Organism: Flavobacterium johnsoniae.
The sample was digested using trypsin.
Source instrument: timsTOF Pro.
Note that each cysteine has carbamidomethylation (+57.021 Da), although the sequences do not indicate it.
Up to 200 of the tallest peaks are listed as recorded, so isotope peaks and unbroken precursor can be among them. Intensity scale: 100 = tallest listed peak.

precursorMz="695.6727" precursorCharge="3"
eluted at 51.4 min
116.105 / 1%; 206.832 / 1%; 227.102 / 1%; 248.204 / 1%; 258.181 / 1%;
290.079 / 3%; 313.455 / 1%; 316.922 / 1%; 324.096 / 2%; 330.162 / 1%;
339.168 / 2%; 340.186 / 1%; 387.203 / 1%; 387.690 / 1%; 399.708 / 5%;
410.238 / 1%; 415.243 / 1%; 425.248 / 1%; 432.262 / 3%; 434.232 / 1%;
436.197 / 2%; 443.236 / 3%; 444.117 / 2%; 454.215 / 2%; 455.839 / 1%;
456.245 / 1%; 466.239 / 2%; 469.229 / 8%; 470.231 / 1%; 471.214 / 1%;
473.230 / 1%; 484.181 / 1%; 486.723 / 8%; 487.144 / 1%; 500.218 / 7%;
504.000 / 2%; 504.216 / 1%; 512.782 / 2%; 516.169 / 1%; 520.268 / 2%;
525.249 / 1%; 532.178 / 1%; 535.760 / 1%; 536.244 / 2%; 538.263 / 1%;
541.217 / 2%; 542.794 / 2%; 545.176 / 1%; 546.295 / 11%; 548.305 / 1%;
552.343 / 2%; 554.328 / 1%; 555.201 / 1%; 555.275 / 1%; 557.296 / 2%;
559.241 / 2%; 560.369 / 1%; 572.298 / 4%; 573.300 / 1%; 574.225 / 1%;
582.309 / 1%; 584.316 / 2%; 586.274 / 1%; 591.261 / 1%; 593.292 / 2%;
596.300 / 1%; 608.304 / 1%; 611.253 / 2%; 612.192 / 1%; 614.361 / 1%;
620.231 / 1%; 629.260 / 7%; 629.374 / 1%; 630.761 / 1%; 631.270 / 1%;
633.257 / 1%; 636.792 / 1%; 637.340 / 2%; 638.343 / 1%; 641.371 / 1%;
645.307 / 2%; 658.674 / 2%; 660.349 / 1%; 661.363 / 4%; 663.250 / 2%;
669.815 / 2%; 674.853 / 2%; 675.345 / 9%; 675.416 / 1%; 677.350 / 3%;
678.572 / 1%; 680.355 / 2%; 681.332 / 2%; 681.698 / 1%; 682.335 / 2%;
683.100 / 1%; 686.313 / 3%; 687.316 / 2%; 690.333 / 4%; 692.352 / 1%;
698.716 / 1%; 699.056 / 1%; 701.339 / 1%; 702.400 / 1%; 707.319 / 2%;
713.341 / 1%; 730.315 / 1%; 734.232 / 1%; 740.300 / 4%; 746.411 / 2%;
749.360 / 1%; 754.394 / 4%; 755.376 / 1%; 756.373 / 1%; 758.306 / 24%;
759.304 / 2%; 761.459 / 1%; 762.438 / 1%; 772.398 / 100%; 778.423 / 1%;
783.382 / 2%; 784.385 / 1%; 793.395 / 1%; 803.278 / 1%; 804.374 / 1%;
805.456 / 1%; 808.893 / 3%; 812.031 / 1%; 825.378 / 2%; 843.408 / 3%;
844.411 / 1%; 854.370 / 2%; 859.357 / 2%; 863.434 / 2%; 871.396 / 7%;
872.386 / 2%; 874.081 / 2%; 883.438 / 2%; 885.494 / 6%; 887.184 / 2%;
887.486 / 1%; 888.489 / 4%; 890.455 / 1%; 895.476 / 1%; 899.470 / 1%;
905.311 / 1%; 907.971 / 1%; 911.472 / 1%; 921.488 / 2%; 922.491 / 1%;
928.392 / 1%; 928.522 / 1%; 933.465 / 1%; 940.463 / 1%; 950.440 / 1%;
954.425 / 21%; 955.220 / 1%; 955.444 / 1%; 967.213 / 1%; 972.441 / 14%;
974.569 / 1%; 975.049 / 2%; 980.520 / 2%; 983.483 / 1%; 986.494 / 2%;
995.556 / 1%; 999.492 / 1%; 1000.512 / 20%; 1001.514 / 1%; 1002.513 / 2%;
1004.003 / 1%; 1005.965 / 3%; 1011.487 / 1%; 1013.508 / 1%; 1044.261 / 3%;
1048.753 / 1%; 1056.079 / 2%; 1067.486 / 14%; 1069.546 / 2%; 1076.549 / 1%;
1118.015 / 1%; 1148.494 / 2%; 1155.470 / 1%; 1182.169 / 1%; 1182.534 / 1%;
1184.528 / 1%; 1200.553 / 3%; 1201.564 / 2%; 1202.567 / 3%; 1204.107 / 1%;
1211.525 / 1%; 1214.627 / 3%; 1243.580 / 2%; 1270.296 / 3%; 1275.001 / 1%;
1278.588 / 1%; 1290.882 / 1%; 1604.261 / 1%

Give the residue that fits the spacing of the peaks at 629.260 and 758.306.
With a residue mass of 129.043, glutamate (E) matches the gap of 129.046.

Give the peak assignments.
432.26 -> y4; 546.30 -> y5; 675.35 -> y6; 772.40 -> y7; 885.49 -> y8; 443.24 -> y8(2+); 1000.51 -> y9; 557.30 -> y10(2+); 1214.63 -> y11; 793.40 -> y14(2+); 290.08 -> b2; 500.22 -> b4; 629.26 -> b5; 758.31 -> b6; 871.40 -> b7; 972.44 -> b8; 1200.55 -> b10; 754.39 -> y7-H2O; 755.38 -> y7-NH3; 434.23 -> y8-H2O(2+); 983.48 -> y9-NH3; 548.31 -> y10-H2O(2+); 611.25 -> b5-H2O; 740.30 -> b6-H2O; 954.43 -> b8-H2O; 1182.53 -> b10-H2O; 730.32 -> a6; 227.10 -> internal EP; 340.19 -> internal EPI; 469.23 -> internal EPIE; 473.23 -> internal EELT; 470.23 -> internal EPIE iso1; 759.30 -> b6 iso1; 1001.51 -> y9 iso1; 1201.56 -> b10 iso1; 1202.57 -> b10 iso2

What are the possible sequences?
CEPIEELTIDLPENLSGR - 99%

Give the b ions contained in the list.
b2, b4, b5, b6, b7, b8 and b10.

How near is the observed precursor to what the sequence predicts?
Theoretical m/z 695.6771; mass error -6.4 ppm.